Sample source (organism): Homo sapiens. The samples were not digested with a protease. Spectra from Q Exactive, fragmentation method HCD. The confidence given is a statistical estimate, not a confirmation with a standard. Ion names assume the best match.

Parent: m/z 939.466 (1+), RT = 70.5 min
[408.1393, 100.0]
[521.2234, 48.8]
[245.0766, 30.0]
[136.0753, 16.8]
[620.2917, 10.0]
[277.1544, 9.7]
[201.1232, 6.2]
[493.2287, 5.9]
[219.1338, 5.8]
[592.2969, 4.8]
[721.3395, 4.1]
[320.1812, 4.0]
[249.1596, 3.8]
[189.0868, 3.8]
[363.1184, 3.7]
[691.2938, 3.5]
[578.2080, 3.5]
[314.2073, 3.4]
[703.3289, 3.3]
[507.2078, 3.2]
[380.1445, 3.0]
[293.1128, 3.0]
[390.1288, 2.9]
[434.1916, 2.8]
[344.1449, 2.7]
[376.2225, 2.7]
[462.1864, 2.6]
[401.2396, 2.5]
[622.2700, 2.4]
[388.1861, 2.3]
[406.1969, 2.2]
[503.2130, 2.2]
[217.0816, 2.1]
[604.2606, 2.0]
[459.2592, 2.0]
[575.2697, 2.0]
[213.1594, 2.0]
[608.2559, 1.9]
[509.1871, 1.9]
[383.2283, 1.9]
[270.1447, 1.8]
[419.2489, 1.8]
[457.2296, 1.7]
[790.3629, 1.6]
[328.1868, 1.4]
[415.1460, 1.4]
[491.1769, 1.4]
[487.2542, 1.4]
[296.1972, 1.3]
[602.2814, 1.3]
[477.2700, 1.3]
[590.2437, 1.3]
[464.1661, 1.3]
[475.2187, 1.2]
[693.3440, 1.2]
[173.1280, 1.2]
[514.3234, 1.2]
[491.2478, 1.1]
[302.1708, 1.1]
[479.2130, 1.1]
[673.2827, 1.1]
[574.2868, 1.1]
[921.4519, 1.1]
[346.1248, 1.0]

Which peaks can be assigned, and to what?
219.13 is y2 | 320.18 is y3 | 419.25 is y4 | 245.08 is b2 | 408.14 is b3 | 521.22 is b4 | 620.29 is b5 | 721.34 is b6 | 201.12 is y2-18 | 302.17 is y3-18 | 401.24 is y4-18 | 514.32 is y5-18 | 503.21 is b4-18 | 602.28 is b5-18 | 703.33 is b6-18 | 790.36 is b7-18 | 217.08 is a2 | 380.14 is a3 | 493.23 is a4 | 592.30 is a5 | 693.34 is a6 | 921.45 is precursor-18 | 189.09 is int. TS | 213.16 is int. LV | 249.16 is int. YL-28 | 277.15 is int. YL | 293.11 is int. EY | 296.20 is int. LVT-18 | 314.21 is int. LVT | 376.22 is int. YLV | 388.19 is int. EYL-18 | 406.20 is int. EYL | 477.27 is int. YLVT | 136.08 is immonium Y

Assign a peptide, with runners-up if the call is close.
DEYLVTSI
Posterior probability: 99%

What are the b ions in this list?
b2, b3, b4, b5 and b6.

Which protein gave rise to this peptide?
Phosphatidylinositol-3,5-bisphosphate 3-phosphatase MTMR4 (MTMR4, Q9NYA4), residues 248 to 255.

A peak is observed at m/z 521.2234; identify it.
The identity of the m/z 521.2234 peak is b4: the first 4 residues (DEYL), charge 1+.

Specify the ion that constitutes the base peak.
m/z 408.1393 is assigned as b3, that is, the first 3 residues (DEY), charge 1+.